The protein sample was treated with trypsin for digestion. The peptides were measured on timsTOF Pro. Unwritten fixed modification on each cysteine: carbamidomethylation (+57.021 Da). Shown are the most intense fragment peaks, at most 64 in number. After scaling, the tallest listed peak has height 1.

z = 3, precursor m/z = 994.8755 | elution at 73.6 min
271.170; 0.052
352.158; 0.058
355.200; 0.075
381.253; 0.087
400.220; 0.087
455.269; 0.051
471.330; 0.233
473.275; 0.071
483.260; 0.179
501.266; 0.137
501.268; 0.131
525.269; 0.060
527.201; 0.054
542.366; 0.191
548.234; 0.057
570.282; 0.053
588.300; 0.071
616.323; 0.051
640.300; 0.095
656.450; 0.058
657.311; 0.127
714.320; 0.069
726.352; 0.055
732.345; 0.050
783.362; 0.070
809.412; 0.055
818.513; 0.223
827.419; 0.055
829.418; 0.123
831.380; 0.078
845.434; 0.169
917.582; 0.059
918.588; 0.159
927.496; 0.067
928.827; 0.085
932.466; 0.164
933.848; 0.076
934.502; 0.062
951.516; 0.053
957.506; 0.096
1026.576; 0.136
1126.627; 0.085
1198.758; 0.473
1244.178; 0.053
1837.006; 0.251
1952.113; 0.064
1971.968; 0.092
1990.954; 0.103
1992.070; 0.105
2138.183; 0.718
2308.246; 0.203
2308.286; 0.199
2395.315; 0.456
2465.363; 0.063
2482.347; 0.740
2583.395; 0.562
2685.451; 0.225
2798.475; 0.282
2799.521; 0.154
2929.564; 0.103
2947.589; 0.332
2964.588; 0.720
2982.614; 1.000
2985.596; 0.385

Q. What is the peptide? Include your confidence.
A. LANTTSSGISTITYGDTTPALVYIAPVKK
How sure: 99%
Runners-up: none close

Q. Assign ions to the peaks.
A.
precursor+ 2982.614
y24+ 2482.347
y20+ 2138.183
y25+ 2583.395
y11+ 1198.758
y23+ 2395.315
y27+ 2798.475
y17+ 1837.006
y4+ 471.330
y7+ 818.513
y22+ 2308.286
y5+ 542.366
b5-H2O+ 483.260
b9+ 845.434
b10+ 932.466
b5+ 501.266
PALV internal 381.253
b4+ 400.220
b6+ 588.300
a5+ 473.275
y8+ 917.582
b9-H2O+ 827.419
b6-H2O+ 570.282
b8+ 732.345

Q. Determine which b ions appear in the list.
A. b4, b5, b6, b8, b9 and b10.

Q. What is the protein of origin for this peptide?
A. Hypothetical lipoprotein (Fjoh_0405, A5FMX3), residues 164 to 192.